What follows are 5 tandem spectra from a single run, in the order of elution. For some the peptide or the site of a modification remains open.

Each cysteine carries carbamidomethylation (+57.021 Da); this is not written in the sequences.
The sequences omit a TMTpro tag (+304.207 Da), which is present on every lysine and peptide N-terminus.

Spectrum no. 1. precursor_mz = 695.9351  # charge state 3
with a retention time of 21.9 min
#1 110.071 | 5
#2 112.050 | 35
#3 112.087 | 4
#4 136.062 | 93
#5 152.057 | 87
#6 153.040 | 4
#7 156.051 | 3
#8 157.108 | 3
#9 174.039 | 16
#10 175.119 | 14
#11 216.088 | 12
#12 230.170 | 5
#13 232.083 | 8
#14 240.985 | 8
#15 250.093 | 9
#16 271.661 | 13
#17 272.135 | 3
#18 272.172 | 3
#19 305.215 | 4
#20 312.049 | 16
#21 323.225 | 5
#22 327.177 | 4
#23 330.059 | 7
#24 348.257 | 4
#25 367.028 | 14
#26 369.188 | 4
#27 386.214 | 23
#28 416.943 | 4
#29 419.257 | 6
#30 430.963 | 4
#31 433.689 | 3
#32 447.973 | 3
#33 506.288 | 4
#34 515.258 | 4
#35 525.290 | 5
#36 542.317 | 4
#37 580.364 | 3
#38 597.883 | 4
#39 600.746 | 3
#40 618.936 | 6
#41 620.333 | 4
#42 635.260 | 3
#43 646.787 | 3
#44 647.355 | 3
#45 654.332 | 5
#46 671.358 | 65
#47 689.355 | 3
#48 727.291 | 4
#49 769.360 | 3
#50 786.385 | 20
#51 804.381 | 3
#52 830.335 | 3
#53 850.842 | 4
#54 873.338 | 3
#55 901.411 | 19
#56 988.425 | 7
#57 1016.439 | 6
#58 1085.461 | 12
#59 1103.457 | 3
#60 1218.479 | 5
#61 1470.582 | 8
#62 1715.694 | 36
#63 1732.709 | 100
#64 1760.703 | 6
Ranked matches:
#1 NSNS[Phospho]DS[Phospho]DDDERPNR via the M+1 peak [0.99]
Marked peaks:
#1 110.071 | 5 [?]
#2 112.050 | 35 [?]
#3 112.087 | 4 [immonium R-NH3]
#4 136.062 | 93 [?]
#5 152.057 | 87 [?]
#6 153.040 | 4 [?]
#7 156.051 | 3 [?]
#8 157.108 | 3 [y1-H2O]
#9 174.039 | 16 [?]
#10 175.119 | 14 [y1]
#11 216.088 | 12 [?]
#12 230.170 | 5 [?]
#13 232.083 | 8 [?]
#14 240.985 | 8 [?]
#15 250.093 | 9 [?]
#16 271.661 | 13 [y4²⁺]
#17 272.135 | 3 [y2-NH3]
#18 272.172 | 3 [?]
#19 305.215 | 4 [cleaved tag]
#20 312.049 | 16 [?]
#21 323.225 | 5 [?]
#22 327.177 | 4 [y5-H2O²⁺]
#23 330.059 | 7 [?]
#24 348.257 | 4 [?]
#25 367.028 | 14 [?]
#26 369.188 | 4 [y3-NH3]
#27 386.214 | 23 [y3]
#28 416.943 | 4 [?]
#29 419.257 | 6 [b1]
#30 430.963 | 4 [?]
#31 433.689 | 3 [?]
#32 447.973 | 3 [?]
#33 506.288 | 4 [b2]
#34 515.258 | 4 [?]
#35 525.290 | 5 [y4-NH3]
#36 542.317 | 4 [y4]
#37 580.364 | 3 [?]
#38 597.883 | 4 [?]
#39 600.746 | 3 [y10-H3PO4²⁺]
#40 618.936 | 6 [?]
#41 620.333 | 4 [b3]
#42 635.260 | 3 [?]
#43 646.787 | 3 [?]
#44 647.355 | 3 [?]
#45 654.332 | 5 [y5-NH3]
#46 671.358 | 65 [y5]
#47 689.355 | 3 [b4-H3PO4]
#48 727.291 | 4 [?]
#49 769.360 | 3 [y6-NH3]
#50 786.385 | 20 [y6]
#51 804.381 | 3 [b5-H3PO4]
#52 830.335 | 3 [?]
#53 850.842 | 4 [?]
#54 873.338 | 3 [?]
#55 901.411 | 19 [y7]
#56 988.425 | 7 [?]
#57 1016.439 | 6 [y8]
#58 1085.461 | 12 [y9-H3PO4]
#59 1103.457 | 3 [?]
#60 1218.479 | 5 [?]
#61 1470.582 | 8 [?]
#62 1715.694 | 36 [?]
#63 1732.709 | 100 [?]
#64 1760.703 | 6 [?]

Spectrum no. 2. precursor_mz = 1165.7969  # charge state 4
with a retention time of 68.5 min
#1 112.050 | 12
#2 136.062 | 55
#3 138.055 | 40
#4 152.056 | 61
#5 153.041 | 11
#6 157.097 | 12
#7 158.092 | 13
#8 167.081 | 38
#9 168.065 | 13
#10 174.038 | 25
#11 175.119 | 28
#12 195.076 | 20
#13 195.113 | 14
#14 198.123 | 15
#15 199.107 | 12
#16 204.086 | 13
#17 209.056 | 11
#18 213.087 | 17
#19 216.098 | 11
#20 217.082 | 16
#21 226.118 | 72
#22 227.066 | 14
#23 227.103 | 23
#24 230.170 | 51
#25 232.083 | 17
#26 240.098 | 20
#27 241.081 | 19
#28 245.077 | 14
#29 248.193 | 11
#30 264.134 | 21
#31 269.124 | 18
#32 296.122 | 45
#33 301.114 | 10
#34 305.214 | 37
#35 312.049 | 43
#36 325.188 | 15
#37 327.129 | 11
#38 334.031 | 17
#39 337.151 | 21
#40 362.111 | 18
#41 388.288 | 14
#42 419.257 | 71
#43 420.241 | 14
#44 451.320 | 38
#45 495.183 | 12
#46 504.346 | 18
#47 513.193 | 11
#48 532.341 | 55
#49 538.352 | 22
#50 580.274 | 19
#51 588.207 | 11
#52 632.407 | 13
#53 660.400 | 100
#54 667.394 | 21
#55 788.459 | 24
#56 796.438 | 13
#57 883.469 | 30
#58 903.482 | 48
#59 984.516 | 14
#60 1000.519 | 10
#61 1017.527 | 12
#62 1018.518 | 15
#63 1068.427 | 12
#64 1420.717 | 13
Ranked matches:
#1 NIQQDN[Deamidated]S[Phospho]EAGTQPQVQTDGQQTSQSPPSPELTSEESK [0.15]
#2 NIQQDNS[Phospho]EAGTQPQVQTDGQQTSQ[Deamidated]SPPSPELTSEESK [0.10]
#3 NIQQDNS[Phospho]EAGTQPQVQ[Deamidated]TDGQQTSQSPPSPELTSEESK [0.10]
#4 NIQQDNS[Phospho]EAGTQPQ[Deamidated]VQTDGQQTSQSPPSPELTSEESK [0.10]
Marked peaks under the best match:
#1 112.050 | 12 [?]
#2 136.062 | 55 [?]
#3 138.055 | 40 [?]
#4 152.056 | 61 [?]
#5 153.041 | 11 [?]
#6 157.097 | 12 [?]
#7 158.092 | 13 [?]
#8 167.081 | 38 [?]
#9 168.065 | 13 [?]
#10 174.038 | 25 [?]
#11 175.119 | 28 [?]
#12 195.076 | 20 [?]
#13 195.113 | 14 [?]
#14 198.123 | 15 [?]
#15 199.107 | 12 [?]
#16 204.086 | 13 [?]
#17 209.056 | 11 [?]
#18 213.087 | 17 [?]
#19 216.098 | 11 [?]
#20 217.082 | 16 [?]
#21 226.118 | 72 [?]
#22 227.066 | 14 [?]
#23 227.103 | 23 [?]
#24 230.170 | 51 [?]
#25 232.083 | 17 [?]
#26 240.098 | 20 [?]
#27 241.081 | 19 [?]
#28 245.077 | 14 [?]
#29 248.193 | 11 [?]
#30 264.134 | 21 [?]
#31 269.124 | 18 [?]
#32 296.122 | 45 [?]
#33 301.114 | 10 [internal-DGQ]
#34 305.214 | 37 [cleaved tag]
#35 312.049 | 43 [?]
#36 325.188 | 15 [internal-PQV]
#37 327.129 | 11 [?]
#38 334.031 | 17 [?]
#39 337.151 | 21 [?]
#40 362.111 | 18 [?]
#41 388.288 | 14 [?]
#42 419.257 | 71 [b1]
#43 420.241 | 14 [?]
#44 451.320 | 38 [y1]
#45 495.183 | 12 [?]
#46 504.346 | 18 [a2]
#47 513.193 | 11 [?]
#48 532.341 | 55 [b2]
#49 538.352 | 22 [y2]
#50 580.274 | 19 [?]
#51 588.207 | 11 [?]
#52 632.407 | 13 [a3]
#53 660.400 | 100 [b3]
#54 667.394 | 21 [y3]
#55 788.459 | 24 [b4]
#56 796.438 | 13 [y4]
#57 883.469 | 30 [y5]
#58 903.482 | 48 [b5]
#59 984.516 | 14 [y6]
#60 1000.519 | 10 [?]
#61 1017.527 | 12 [?]
#62 1018.518 | 15 [b6]
#63 1068.427 | 12 [?]
#64 1420.717 | 13 [?]

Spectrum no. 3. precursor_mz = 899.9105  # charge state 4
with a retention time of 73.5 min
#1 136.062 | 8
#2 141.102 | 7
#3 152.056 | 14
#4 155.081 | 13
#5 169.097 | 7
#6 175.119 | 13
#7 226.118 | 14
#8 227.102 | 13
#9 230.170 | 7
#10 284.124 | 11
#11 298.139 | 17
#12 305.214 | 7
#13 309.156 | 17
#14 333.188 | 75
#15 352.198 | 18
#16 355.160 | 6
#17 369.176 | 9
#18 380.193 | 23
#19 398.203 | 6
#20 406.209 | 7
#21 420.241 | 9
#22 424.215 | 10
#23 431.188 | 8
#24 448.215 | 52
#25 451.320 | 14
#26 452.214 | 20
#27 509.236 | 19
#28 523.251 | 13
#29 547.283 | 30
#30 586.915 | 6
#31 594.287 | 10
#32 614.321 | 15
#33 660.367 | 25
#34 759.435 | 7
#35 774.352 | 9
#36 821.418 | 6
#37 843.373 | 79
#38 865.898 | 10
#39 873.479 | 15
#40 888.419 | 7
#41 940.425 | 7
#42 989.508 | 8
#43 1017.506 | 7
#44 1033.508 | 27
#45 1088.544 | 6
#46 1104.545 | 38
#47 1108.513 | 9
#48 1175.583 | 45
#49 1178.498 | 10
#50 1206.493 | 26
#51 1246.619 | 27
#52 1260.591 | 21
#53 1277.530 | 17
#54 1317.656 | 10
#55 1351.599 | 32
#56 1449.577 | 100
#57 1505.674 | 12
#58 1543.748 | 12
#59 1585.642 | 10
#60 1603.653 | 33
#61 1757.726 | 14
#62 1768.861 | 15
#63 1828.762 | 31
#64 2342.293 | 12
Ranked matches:
#1 DGHCS[Phospho]PPAAGDPGPGAPAGPEAAAACNVIVN[Deamidated]GTR [0.90]
Marked peaks:
#1 136.062 | 8 [?]
#2 141.102 | 7 [internal-PA-CO]
#3 152.056 | 14 [?]
#4 155.081 | 13 [internal-PG]
#5 169.097 | 7 [internal-PA]
#6 175.119 | 13 [y1]
#7 226.118 | 14 [internal-PGA]
#8 227.102 | 13 [internal-PE]
#9 230.170 | 7 [?]
#10 284.124 | 11 [internal-GPE]
#11 298.139 | 17 [internal-PEA]
#12 305.214 | 7 [cleaved tag]
#13 309.156 | 17 [internal-PGPG]
#14 333.188 | 75 [y3]
#15 352.198 | 18 [?]
#16 355.160 | 6 [internal-AGPE]
#17 369.176 | 9 [internal-PEAA]
#18 380.193 | 23 [internal-PGPGA]
#19 398.203 | 6 [?]
#20 406.209 | 7 [?]
#21 420.241 | 9 [b1]
#22 424.215 | 10 [?]
#23 431.188 | 8 [y4-NH3]
#24 448.215 | 52 [y4]
#25 451.320 | 14 [?]
#26 452.214 | 20 [internal-PAGPE]
#27 509.236 | 19 [internal-PPAAGD]
#28 523.251 | 13 [internal-PAGPEA]
#29 547.283 | 30 [y5]
#30 586.915 | 6 [?]
#31 594.287 | 10 [?]
#32 614.321 | 15 [b3]
#33 660.367 | 25 [y6]
#34 759.435 | 7 [y7]
#35 774.352 | 9 [b4]
#36 821.418 | 6 [?]
#37 843.373 | 79 [b5-H3PO4]
#38 865.898 | 10 [b16-H3PO4²⁺]
#39 873.479 | 15 [y8]
#40 888.419 | 7 [?]
#41 940.425 | 7 [b6-H3PO4]
#42 989.508 | 8 [?]
#43 1017.506 | 7 [?]
#44 1033.508 | 27 [y9]
#45 1088.544 | 6 [?]
#46 1104.545 | 38 [y10]
#47 1108.513 | 9 [b8-H3PO4]
#48 1175.583 | 45 [y11]
#49 1178.498 | 10 [a8]
#50 1206.493 | 26 [b8]
#51 1246.619 | 27 [y12]
#52 1260.591 | 21 [?]
#53 1277.530 | 17 [b9]
#54 1317.656 | 10 [y13]
#55 1351.599 | 32 [b11-H3PO4]
#56 1449.577 | 100 [b11]
#57 1505.674 | 12 [b13-H3PO4]
#58 1543.748 | 12 [y15]
#59 1585.642 | 10 [b13-H2O]
#60 1603.653 | 33 [b13]
#61 1757.726 | 14 [b15]
#62 1768.861 | 15 [y18]
#63 1828.762 | 31 [b16]
#64 2342.293 | 12 [?]

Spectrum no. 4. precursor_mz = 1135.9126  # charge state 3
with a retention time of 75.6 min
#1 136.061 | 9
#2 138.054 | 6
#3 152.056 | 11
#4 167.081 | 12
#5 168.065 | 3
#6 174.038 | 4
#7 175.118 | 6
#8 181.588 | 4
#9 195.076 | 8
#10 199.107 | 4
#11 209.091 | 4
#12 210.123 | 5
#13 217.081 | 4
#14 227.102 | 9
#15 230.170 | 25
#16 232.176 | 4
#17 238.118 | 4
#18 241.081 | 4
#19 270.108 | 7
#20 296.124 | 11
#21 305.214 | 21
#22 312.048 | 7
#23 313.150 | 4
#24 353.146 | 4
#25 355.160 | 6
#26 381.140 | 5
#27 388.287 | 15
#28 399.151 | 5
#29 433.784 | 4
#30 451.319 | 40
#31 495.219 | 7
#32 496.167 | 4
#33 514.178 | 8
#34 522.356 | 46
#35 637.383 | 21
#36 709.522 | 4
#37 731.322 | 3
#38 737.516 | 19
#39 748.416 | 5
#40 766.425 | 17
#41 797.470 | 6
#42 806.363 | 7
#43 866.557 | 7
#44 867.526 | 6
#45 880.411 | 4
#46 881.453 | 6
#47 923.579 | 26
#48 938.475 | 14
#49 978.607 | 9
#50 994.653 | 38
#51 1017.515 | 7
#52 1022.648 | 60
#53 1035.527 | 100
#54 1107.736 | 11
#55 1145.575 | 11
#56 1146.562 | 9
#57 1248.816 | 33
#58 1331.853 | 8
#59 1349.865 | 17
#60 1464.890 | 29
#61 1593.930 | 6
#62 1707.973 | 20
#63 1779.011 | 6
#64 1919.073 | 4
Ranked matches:
#1 KEGVILTN[Deamidated]ENAAS[Phospho]PEQPGDEDAK [0.90]
Marked peaks:
#1 136.061 | 9 [?]
#2 138.054 | 6 [?]
#3 152.056 | 11 [?]
#4 167.081 | 12 [?]
#5 168.065 | 3 [?]
#6 174.038 | 4 [?]
#7 175.118 | 6 [?]
#8 181.588 | 4 [?]
#9 195.076 | 8 [?]
#10 199.107 | 4 [internal-PE-CO]
#11 209.091 | 4 [internal-PE-H2O]
#12 210.123 | 5 [?]
#13 217.081 | 4 [internal-TN[Deamidated]]
#14 227.102 | 9 [internal-PE]
#15 230.170 | 25 [?]
#16 232.176 | 4 [?]
#17 238.118 | 4 [?]
#18 241.081 | 4 [?]
#19 270.108 | 7 [internal-PGD]
#20 296.124 | 11 [?]
#21 305.214 | 21 [cleaved tag]
#22 312.048 | 7 [?]
#23 313.150 | 4 [?]
#24 353.146 | 4 [?]
#25 355.160 | 6 [internal-PEQ]
#26 381.140 | 5 [?]
#27 388.287 | 15 [?]
#28 399.151 | 5 [internal-PGDE]
#29 433.784 | 4 [b2²⁺]
#30 451.319 | 40 [y1]
#31 495.219 | 7 [?]
#32 496.167 | 4 [?]
#33 514.178 | 8 [internal-PGDED]
#34 522.356 | 46 [y2]
#35 637.383 | 21 [y3]
#36 709.522 | 4 [a1]
#37 731.322 | 3 [?]
#38 737.516 | 19 [b1]
#39 748.416 | 5 [y4-H2O]
#40 766.425 | 17 [y4]
#41 797.470 | 6 [b9²⁺]
#42 806.363 | 7 [?]
#43 866.557 | 7 [b2]
#44 867.526 | 6 [?]
#45 880.411 | 4 [?]
#46 881.453 | 6 [y5]
#47 923.579 | 26 [b3]
#48 938.475 | 14 [y6]
#49 978.607 | 9 [?]
#50 994.653 | 38 [a4]
#51 1017.515 | 7 [y7-H2O]
#52 1022.648 | 60 [b4]
#53 1035.527 | 100 [y7]
#54 1107.736 | 11 [?]
#55 1145.575 | 11 [y8-H2O]
#56 1146.562 | 9 [y8-NH3]
#57 1248.816 | 33 [b6]
#58 1331.853 | 8 [b7-H2O]
#59 1349.865 | 17 [b7]
#60 1464.890 | 29 [b8]
#61 1593.930 | 6 [b9]
#62 1707.973 | 20 [b10]
#63 1779.011 | 6 [b11]
#64 1919.073 | 4 [b13-H3PO4]

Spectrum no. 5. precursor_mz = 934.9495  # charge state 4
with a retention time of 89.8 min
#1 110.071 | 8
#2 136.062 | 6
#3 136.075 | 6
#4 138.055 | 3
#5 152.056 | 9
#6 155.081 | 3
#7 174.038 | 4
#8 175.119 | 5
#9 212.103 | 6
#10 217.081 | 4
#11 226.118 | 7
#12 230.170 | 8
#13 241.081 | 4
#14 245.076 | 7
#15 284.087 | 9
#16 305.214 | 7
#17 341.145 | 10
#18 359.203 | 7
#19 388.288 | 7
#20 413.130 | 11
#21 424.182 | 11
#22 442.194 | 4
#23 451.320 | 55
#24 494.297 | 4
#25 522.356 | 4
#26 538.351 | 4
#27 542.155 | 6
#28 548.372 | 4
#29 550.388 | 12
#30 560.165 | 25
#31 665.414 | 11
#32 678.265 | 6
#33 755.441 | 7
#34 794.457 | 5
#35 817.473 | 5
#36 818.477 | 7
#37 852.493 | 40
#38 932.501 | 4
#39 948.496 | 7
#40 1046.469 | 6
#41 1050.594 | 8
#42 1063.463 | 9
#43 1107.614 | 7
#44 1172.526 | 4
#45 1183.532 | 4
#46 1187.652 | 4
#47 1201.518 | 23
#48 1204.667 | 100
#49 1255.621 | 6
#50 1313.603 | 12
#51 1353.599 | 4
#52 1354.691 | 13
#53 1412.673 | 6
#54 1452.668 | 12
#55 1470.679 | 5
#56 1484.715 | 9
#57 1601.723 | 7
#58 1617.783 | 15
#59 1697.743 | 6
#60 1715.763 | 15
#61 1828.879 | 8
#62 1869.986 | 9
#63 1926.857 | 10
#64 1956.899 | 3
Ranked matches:
#1 TSSDS[Phospho]ALHTSVMNPNPQDTYPGPTPPSVLPSR via the M+2 peak [0.30]
#2 TS[Phospho]SDSALHTSVMNPNPQDTYPGPTPPSVLPSR via the M+2 peak [0.30]
#3 TSS[Phospho]DSALHTSVMNPNPQDTYPGPTPPSVLPSR via the M+2 peak [0.25]
#4 T[Phospho]SSDSALHTSVMNPNPQDTYPGPTPPSVLPSR via the M+2 peak [0.05]
Marked peaks under the best match:
#1 110.071 | 8 [immonium H]
#2 136.062 | 6 [?]
#3 136.075 | 6 [immonium Y]
#4 138.055 | 3 [?]
#5 152.056 | 9 [?]
#6 155.081 | 3 [internal-PG]
#7 174.038 | 4 [?]
#8 175.119 | 5 [y1]
#9 212.103 | 6 [internal-NP]
#10 217.081 | 4 [internal-DT]
#11 226.118 | 7 [internal-PQ]
#12 230.170 | 8 [?]
#13 241.081 | 4 [?]
#14 245.076 | 7 [?]
#15 284.087 | 9 [?]
#16 305.214 | 7 [cleaved tag]
#17 341.145 | 10 [internal-PQD]
#18 359.203 | 7 [y3]
#19 388.288 | 7 [?]
#20 413.130 | 11 [?]
#21 424.182 | 11 [?]
#22 442.194 | 4 [internal-PQDT]
#23 451.320 | 55 [?]
#24 494.297 | 4 [internal-PPSVL]
#25 522.356 | 4 [?]
#26 538.351 | 4 [?]
#27 542.155 | 6 [?]
#28 548.372 | 4 [?]
#29 550.388 | 12 [?]
#30 560.165 | 25 [?]
#31 665.414 | 11 [?]
#32 678.265 | 6 [?]
#33 755.441 | 7 [y7]
#34 794.457 | 5 [?]
#35 817.473 | 5 [?]
#36 818.477 | 7 [?]
#37 852.493 | 40 [y8]
#38 932.501 | 4 [?]
#39 948.496 | 7 [b7-H3PO4]
#40 1046.469 | 6 [b7]
#41 1050.594 | 8 [y10]
#42 1063.463 | 9 [?]
#43 1107.614 | 7 [y11]
#44 1172.526 | 4 [?]
#45 1183.532 | 4 [b8]
#46 1187.652 | 4 [y12-NH3]
#47 1201.518 | 23 [?]
#48 1204.667 | 100 [y12]
#49 1255.621 | 6 [?]
#50 1313.603 | 12 [?]
#51 1353.599 | 4 [b10-H2O]
#52 1354.691 | 13 [?]
#53 1412.673 | 6 [?]
#54 1452.668 | 12 [b11-H2O]
#55 1470.679 | 5 [b11]
#56 1484.715 | 9 [?]
#57 1601.723 | 7 [b12]
#58 1617.783 | 15 [b13-H3PO4]
#59 1697.743 | 6 [b13-H2O]
#60 1715.763 | 15 [b13]
#61 1828.879 | 8 [b15-H3PO4]
#62 1869.986 | 9 [?]
#63 1926.857 | 10 [b15]
#64 1956.899 | 3 [?]

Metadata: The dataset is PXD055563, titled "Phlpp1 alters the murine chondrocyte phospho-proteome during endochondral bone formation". Taxon: Mus musculus. Experimental condition: material: chondrocytes; extract: phosphopeptide enriched (Fe-NTA); fraction: 06. The proteins had been digested by trypsin. The measurements were made on Orbitrap Fusion Lumos.